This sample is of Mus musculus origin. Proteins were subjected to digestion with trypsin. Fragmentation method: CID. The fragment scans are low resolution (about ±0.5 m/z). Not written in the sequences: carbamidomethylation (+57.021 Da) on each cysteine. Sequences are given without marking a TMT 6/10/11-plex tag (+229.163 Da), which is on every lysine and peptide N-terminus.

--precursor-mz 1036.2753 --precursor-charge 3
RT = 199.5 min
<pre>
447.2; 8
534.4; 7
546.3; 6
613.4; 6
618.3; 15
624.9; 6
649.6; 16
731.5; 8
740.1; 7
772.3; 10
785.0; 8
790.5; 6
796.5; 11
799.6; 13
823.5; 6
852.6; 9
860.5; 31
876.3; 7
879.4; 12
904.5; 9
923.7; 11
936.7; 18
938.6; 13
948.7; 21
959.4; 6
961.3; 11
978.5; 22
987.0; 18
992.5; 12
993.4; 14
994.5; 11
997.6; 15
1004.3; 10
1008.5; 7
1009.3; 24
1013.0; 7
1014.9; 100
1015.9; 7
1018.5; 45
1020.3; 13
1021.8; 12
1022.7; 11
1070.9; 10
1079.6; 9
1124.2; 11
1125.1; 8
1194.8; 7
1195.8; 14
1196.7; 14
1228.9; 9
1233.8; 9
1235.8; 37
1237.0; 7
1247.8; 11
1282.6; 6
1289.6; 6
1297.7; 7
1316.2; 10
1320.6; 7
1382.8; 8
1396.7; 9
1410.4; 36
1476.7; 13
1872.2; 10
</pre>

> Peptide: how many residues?
24 residues long.

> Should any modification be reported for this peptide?
Yes, the peptide is modified: oxidation on M2.

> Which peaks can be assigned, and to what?
| m/z | ion |
|---|---|
| 1235.8 | y9 |
| 1410.4 | b22^2+ |
| 860.5 | b6 |
| 936.7 | b15^2+ |
| 649.6 | b10^2+ |
| 618.3 | b4 |
| 799.6 | y12^2+ |
| 1247.8 | b19^2+ |
| 1124.2 | y18^2+ |
| 1872.2 | b15 |
| 1070.9 | b8 |
| 1396.7 | b11 |
| 1382.8 | y10 |
| 731.5 | b5 |
| 1297.7 | b10 |
| 534.4 | y7^2+ |
| 613.4 | y5 |
| 790.5 | y12-18^2+ |

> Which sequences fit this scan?
AM(+15.99)AVLEPLQVVITNFPAPKPLDIR
Probability: 99%